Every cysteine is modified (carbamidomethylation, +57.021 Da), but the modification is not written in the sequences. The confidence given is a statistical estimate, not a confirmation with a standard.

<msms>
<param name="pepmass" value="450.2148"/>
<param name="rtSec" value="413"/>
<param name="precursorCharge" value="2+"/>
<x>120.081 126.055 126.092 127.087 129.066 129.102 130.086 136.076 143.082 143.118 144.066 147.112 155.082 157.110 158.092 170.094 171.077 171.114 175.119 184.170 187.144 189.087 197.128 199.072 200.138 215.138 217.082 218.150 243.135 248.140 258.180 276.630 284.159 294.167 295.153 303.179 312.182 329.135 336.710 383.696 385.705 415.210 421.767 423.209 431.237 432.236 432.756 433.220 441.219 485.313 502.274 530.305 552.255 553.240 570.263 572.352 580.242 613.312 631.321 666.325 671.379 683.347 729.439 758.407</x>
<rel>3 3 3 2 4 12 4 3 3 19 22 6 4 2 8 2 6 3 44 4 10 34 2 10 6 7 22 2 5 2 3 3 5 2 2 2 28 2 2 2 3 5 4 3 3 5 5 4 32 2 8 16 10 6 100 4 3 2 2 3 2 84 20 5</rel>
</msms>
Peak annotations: {"y1-H2O+": 157.110, "y1-NH3+": 158.092, "y1+": 175.119, "int TI-CO": 187.144, "a2+": 189.087, "int TI-H2O": 197.128, "b2-H2O+": 199.072, "int TI": 215.138, "b2+": 217.082, "int IE": 243.135, "y4-H2O++": 276.630, "y2-H2O+": 294.167, "y2-NH3+": 295.153, "y2+": 312.182, "y6-H2O++": 383.696, "y3-H2O+": 423.209, "y3+": 441.219, "y4-H2O+": 552.255, "y4-NH3+": 553.240, "y4+": 570.263, "y5-NH3+": 666.325, "y5+": 683.347}
Best hit: DTIEEHR
Probability correct: 0.99
Molecular formula: C36H58N12O15; Monoisotopic mass: 898.4145 Da; Precursor error: +0.7 ppm; Explained intensity: 66%; Bond coverage: 5 of 6; Taxon: Homo sapiens; Residues the ladder does not order: D1-T2

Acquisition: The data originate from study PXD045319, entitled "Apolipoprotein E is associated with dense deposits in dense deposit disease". Taxon: Homo sapiens. Sample conditions: material: laser-microdissected glomeruli (FFPE kidney biopsy). enzyme=trypsin.